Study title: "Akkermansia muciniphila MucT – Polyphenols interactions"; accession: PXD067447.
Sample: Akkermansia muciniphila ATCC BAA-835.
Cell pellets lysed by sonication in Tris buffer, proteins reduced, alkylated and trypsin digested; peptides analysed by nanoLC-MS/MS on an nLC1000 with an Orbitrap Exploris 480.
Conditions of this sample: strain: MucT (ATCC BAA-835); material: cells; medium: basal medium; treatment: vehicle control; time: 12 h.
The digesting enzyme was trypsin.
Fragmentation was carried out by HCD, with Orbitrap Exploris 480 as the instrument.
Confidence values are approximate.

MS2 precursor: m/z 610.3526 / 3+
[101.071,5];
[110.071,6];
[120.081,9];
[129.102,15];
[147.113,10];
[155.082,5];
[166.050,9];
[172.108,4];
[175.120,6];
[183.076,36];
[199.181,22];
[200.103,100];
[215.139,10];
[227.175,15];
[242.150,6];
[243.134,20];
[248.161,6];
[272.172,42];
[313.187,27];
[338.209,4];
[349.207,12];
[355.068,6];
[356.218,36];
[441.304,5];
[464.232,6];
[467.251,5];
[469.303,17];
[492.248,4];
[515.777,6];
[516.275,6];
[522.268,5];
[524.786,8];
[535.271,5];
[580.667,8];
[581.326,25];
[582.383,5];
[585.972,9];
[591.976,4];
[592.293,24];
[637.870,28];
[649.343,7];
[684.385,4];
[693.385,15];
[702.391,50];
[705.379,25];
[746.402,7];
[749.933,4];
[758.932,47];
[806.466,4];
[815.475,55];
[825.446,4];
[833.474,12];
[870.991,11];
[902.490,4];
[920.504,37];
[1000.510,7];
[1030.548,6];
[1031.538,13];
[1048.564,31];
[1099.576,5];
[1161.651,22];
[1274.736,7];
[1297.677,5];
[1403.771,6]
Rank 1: AQLIELIQSKLGADTTK 0.99
Mods: none; Elemental formula: C80H141N21O27; Calculated mass: 1828.0306 Da; Precursor mass error: +2.9 ppm; Explained intensity: 83%; Neutral mass: 1828.036 Da; Order not shown by the fragments: A1-Q2
Peak assignments: 101.071 = immonium Q, 129.102 = y1-H2O, 147.113 = y1, 172.108 = a2, 183.076 = b2-NH3, 199.181 = int(LI-CO), 200.103 = b2, 215.139 = int(IE-CO), 227.175 = int(LI), 242.150 = int(QL), 243.134 = int(IE), 248.161 = y2, 313.187 = b3, 338.209 = int(LIE-H2O), 349.207 = y3, 356.218 = int(LIE), 464.232 = y4, 469.303 = int(LIEL), 515.777 = y10-H2O++, 516.275 = y10-NH3++, 524.786 = y10++, 535.271 = y5, 581.326 = y11++, 592.293 = y6, 637.870 = y12++, 693.385 = y13-H2O++, 702.391 = y13++, 705.379 = y7, 749.933 = y14-H2O++, 758.932 = y14++, 806.466 = y15-H2O++, 815.475 = y15++, 833.474 = y8, 870.991 = y16-NH3++, 902.490 = y9-H2O, 920.504 = y9, 1030.548 = y10-H2O, 1031.538 = y10-NH3, 1048.564 = y10, 1161.651 = y11, 1274.736 = y12, 1403.771 = y13